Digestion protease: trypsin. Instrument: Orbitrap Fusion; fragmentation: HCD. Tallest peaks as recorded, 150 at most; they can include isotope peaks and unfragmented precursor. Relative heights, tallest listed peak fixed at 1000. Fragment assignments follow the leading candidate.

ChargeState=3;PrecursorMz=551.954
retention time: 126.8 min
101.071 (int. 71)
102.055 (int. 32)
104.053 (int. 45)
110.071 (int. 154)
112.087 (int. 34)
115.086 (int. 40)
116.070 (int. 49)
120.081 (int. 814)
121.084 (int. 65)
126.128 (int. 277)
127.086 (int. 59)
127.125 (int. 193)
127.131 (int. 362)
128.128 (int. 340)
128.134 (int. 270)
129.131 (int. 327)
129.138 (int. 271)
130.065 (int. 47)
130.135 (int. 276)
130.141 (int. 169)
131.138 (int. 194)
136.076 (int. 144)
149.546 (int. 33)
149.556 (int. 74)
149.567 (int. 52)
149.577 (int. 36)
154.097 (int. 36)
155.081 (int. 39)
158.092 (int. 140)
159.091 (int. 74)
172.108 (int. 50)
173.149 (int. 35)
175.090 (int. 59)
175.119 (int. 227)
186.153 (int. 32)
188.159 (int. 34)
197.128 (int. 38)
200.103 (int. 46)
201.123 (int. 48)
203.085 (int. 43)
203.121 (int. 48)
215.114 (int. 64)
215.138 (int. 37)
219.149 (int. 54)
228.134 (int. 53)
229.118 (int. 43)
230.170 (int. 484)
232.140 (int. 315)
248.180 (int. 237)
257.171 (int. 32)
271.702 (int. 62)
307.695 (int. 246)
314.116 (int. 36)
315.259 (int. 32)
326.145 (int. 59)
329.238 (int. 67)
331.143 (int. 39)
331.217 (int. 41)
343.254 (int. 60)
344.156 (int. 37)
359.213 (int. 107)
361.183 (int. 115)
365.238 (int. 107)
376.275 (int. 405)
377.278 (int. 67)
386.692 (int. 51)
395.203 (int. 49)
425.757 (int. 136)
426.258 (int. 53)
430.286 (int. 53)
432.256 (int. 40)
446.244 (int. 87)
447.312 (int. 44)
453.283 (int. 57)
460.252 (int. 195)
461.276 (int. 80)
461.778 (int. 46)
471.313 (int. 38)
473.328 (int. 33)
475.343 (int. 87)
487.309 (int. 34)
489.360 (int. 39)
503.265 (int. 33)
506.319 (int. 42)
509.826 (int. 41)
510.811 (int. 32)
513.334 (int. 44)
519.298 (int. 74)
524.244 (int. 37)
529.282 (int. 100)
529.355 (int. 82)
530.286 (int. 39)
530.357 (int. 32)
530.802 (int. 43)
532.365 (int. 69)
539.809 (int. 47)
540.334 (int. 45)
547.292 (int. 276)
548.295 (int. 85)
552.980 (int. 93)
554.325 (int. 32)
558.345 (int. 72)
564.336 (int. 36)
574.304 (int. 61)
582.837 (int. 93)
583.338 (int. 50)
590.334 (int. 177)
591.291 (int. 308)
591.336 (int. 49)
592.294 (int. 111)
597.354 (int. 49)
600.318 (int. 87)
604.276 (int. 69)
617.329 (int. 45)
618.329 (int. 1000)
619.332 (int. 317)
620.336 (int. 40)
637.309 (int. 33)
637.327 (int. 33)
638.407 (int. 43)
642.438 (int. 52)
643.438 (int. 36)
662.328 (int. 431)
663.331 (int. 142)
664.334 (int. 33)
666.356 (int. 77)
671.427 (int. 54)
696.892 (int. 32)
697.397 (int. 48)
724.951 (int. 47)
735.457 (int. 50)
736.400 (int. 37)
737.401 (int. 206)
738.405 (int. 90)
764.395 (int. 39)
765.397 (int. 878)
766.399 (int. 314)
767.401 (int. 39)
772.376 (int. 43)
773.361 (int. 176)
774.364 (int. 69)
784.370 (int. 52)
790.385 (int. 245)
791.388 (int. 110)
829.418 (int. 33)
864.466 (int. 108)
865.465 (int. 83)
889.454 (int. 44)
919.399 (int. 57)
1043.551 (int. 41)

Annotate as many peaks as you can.
ion	m/z
immonium Q	101.071
immonium E	102.055
immonium M	104.053
immonium R-NH3	112.087
immonium F	120.081
immonium F isotope	121.084
reporter	126.128
reporter	127.125
reporter	127.131
reporter	128.128
reporter	128.134
reporter	129.131
reporter	129.138
reporter	130.135
reporter	130.141
reporter	131.138
y1-NH3	158.092
int(QA-CO)	172.108
int(AM-CO)	175.090
y1	175.119
int(QA)	200.103
int(VE-CO)	201.123
int(AM)	203.085
y2-NH3	215.114
int(VQ)	228.134
int(VE)	229.118
intact tag	230.170
y2	232.140
int(QAM)	331.143
a1	331.217
y3-NH3	344.156
b1	359.213
y3	361.183
y7-H2O++	386.692
b2	446.244
y4	460.252
a3	519.298
b3-H2O	529.282
b3-H2O isotope	530.286
b3	547.292
b3 isotope	548.295
a4	590.334
y5	591.291
a4 isotope	591.336
y5 isotope	592.294
b4-H2O	600.318
b4	618.329
b4 isotope	619.332
b4 2nd isotope	620.336
y6	662.328
y6 isotope	663.331
y6 2nd isotope	664.334
a5	737.401
a5 isotope	738.405
b5	765.397
b5 isotope	766.399
b5 2nd isotope	767.401
y7-H2O	772.376
y7-NH3	773.361
y7-NH3 isotope	774.364
y7	790.385
y7 isotope	791.388
b6	864.466
b6 isotope	865.465
y8	889.454

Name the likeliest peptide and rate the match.
1. [TMT6plex]-ESTAFVQAMVEGR [confident, 99%]

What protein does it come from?
Carnitine O-palmitoyltransferase 1, muscle isoform (CPT1B, Q8HY46), residues 611 to 623 (shared; other genes: 2).

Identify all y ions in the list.
y1, y2, y3, y4, y5, y6, y7 and y8.

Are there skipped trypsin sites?
No.